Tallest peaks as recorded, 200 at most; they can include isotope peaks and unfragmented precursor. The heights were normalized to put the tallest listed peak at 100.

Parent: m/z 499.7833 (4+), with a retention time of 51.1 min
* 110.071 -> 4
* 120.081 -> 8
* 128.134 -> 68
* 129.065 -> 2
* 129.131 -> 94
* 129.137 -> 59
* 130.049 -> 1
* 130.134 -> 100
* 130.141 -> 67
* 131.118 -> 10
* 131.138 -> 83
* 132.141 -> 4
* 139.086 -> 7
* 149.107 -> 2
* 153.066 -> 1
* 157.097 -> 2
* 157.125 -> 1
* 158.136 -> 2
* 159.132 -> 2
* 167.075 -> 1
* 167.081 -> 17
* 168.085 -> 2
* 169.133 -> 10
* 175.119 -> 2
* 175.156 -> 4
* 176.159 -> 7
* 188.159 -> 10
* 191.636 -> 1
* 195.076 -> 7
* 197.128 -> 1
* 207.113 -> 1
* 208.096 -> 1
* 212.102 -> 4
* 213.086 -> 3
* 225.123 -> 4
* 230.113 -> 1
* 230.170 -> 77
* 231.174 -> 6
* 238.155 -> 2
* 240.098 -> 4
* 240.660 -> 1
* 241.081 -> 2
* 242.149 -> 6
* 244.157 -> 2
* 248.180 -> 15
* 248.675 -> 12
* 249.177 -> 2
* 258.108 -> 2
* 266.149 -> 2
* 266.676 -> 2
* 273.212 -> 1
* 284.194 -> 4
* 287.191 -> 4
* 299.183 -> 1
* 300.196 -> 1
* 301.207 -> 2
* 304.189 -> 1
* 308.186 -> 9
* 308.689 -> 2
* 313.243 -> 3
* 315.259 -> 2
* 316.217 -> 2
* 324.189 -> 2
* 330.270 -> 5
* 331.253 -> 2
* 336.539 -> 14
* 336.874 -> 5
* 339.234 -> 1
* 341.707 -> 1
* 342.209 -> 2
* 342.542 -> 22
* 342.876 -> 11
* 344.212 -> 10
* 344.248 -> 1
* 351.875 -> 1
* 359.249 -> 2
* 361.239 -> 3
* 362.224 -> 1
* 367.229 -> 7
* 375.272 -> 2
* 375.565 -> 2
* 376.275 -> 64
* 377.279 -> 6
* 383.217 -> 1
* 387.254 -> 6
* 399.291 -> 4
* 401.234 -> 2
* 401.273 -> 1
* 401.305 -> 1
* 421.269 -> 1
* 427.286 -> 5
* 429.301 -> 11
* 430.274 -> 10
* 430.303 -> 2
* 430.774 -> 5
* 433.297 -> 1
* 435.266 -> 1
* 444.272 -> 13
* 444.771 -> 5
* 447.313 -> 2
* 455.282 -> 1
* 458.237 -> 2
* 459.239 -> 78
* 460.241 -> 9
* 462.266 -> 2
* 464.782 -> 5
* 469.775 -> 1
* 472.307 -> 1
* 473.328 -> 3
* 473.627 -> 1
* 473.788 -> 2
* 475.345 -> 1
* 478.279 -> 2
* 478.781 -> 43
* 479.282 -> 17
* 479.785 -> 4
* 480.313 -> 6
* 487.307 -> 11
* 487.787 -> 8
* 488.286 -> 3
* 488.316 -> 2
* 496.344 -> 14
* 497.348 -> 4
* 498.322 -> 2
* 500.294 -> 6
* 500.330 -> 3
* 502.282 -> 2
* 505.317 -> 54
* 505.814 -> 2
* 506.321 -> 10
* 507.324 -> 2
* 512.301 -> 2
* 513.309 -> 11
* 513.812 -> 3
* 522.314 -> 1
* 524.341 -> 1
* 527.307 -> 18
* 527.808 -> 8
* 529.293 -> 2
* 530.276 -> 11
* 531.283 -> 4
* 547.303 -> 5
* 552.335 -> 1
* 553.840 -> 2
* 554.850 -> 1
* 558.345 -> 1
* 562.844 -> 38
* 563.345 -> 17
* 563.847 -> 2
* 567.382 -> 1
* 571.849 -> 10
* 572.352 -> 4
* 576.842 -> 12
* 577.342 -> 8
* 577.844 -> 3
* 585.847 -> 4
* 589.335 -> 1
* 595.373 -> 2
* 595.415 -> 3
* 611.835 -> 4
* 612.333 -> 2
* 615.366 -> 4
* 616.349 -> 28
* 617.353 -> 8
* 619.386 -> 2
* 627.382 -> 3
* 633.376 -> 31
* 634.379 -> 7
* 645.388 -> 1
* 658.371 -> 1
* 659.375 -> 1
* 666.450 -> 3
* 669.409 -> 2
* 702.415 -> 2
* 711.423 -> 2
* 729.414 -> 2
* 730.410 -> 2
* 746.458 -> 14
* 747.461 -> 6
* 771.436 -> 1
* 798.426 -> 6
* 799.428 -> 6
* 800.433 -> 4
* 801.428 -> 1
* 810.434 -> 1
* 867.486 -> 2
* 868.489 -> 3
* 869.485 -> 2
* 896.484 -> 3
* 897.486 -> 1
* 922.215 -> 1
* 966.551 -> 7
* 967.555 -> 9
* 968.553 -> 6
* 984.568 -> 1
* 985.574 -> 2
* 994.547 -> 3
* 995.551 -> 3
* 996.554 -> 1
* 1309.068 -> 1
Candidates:
1. [TMT6plex]-GGDAK[TMT6plex]S[Phospho]PVLQEK[TMT6plex]: 99%
Mods: a TMT 6/10/11-plex tag on the N-terminus, a TMT 6/10/11-plex tag on K5, phosphorylation on S6 and a TMT 6/10/11-plex tag on K12 | Elemental formula: C76[13C]12H150N18[15N]3O28P | Precursor mass error: +1.5 ppm | Matched intensity: 66% | Bond coverage: 9 of 11 | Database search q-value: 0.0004 | Protein match: Zinc finger protein 316 (ZNF316, A6NFI3) | Location: 107-118
Peak labels: 130.134: reporter ion; 129.131: reporter ion; 131.138: reporter ion; 459.239: b3; 230.170: intact tag; 128.134: reporter ion; 130.141: reporter ion; 376.275: y1; 129.137: reporter ion; 505.317: y2; 478.781: b6-H3PO4++; 633.376: y3; 616.349: y3-NH3; 527.307: b7-H3PO4++; 479.282: b6-H3PO4++ isotope; 746.458: y4; 444.272: b5++; 576.842: b8-H3PO4++; 530.276: b4; 429.301: int. AK[TMT6plex]; 487.307: y2-H2O; 344.212: b2; 169.133: int. PV-CO; 506.321: y2 isotope; 460.241: b3 isotope; 308.186: y3-H2O++; 577.342: b8-H3PO4++ isotope; 527.808: b7-H3PO4++ isotope; 617.353: y3-NH3 isotope; 634.379: y3 isotope; 231.174: intact tag isotope; 377.279: y1 isotope; 242.149: int. LQ; 747.461: y4 isotope; 444.771: b5++ isotope; 479.785: b6-H3PO4++ 2nd isotope; 615.366: y3-H2O; 287.191: b1; 531.283: b4 isotope; 240.098: int. QE-H2O; 132.141: reporter ion isotope; 577.844: b8-H3PO4++ 2nd isotope; 430.303: int. AK[TMT6plex] isotope; 308.689: y3-H2O++ isotope; 258.108: int. QE; 502.282: a4; 244.157: y2-H2O++; 359.249: y1-NH3; 316.217: a2; 507.324: y2 2nd isotope; 435.266: b5-H2O++; 230.113: int. QE-CO; 197.128: int. PV; 401.305: int. AK[TMT6plex]-CO

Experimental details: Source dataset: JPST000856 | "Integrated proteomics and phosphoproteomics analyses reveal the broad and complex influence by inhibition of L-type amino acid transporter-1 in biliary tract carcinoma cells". The biological source of the sample is Homo sapiens. The sample: strain: KKU-100; material: biliary tract cancer cells; extract: IMAC phosphopeptide enrichment. Enzyme: trypsin. The instrument in this experiment was Q Exactive.